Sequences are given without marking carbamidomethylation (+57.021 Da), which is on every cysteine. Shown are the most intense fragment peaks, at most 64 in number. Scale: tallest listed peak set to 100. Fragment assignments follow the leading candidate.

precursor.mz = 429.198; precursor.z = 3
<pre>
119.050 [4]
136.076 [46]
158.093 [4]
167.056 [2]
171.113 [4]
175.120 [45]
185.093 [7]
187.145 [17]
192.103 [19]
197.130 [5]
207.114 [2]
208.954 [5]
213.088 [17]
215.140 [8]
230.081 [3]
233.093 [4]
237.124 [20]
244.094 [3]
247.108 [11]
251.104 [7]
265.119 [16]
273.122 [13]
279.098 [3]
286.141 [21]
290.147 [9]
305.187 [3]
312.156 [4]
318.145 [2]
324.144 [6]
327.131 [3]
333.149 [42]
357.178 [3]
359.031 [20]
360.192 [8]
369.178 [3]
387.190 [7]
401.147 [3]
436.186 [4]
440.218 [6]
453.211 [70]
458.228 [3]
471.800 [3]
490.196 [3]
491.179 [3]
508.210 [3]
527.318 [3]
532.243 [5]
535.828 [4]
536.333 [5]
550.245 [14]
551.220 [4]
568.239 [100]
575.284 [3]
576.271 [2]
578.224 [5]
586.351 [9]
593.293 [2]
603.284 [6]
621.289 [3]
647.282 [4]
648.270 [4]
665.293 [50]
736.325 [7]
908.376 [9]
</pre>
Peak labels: 568.239 y4, 453.211 y3, 665.293 y5, 136.076 immonium Y, 175.120 y1, 333.149 y5(2+), 286.141 internal LGD, 237.124 a2, 187.145 internal TL-CO, 213.088 internal PD, 265.119 b2, 273.122 y2-NH3, 247.108 b2-H2O, 908.376 y8, 290.147 y2, 215.140 internal TL, 360.192 b3-H2O, 251.104 internal DY-CO, 736.325 y6, 387.190 internal TLGD, 185.093 internal PD-CO, 603.284 b6-H2O, 324.144 y5-H2O(2+), 197.130 internal TL-H2O, 532.243 b5-H2O, 647.282 y5-H2O, 171.113 internal LG, 436.186 y3-NH3, 648.270 y5-NH3, 158.093 y1-NH3, 279.098 internal DY, 357.178 internal LGDA, 244.094 internal GDA, 621.289 b6, 491.179 internal PDYD, 593.293 a6
Candidates, best first:
#1 YTLGDAPDYDR (99%)
Protein match: Glutathione S-transferase Mu 5 (GSTM5, P46439) | Position in protein: 33-43 | Species: Homo sapiens | Residues the ladder does not order: Y1-T2, G4-D5

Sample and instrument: Sample: Homo sapiens. Proteins were proteolysed with trypsin. Peptide fragmentation: HCD.